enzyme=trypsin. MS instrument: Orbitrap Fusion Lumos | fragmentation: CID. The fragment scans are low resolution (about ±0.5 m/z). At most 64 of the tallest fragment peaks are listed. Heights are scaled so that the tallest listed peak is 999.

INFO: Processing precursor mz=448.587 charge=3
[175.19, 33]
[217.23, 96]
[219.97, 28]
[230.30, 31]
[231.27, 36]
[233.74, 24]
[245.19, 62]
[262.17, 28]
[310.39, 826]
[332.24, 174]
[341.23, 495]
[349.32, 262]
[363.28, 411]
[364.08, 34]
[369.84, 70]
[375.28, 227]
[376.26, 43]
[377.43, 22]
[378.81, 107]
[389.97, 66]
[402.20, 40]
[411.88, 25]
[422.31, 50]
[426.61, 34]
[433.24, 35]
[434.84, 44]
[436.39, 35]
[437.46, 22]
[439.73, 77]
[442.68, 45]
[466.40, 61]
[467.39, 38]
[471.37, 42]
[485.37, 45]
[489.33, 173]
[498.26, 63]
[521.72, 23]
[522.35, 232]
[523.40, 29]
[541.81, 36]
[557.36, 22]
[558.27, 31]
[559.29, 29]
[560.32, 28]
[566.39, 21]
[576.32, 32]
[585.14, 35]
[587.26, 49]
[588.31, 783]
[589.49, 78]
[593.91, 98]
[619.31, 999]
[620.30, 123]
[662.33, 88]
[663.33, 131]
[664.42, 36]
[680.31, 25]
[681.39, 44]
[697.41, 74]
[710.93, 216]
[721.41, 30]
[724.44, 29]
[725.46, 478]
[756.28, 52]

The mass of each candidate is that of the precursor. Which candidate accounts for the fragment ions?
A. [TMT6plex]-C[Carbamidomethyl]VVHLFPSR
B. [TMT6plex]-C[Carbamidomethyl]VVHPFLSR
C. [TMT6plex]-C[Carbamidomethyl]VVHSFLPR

B, that is, [TMT6plex]-C[Carbamidomethyl]VVHPFLSR.

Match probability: 99%
Fragment assignments: y1 175.19 | y2 262.17 | y5^2+ 310.39 | b4^2+ 363.28 | y3 375.28 | y3 isotope 376.26 | y6^2+ 378.81 | b2 489.33 | y4 522.35 | y4 isotope 523.40 | b7^2+ 541.81 | b3 588.31 | b3 isotope 589.49 | y5 619.31 | y5 isotope 620.30 | b4 725.46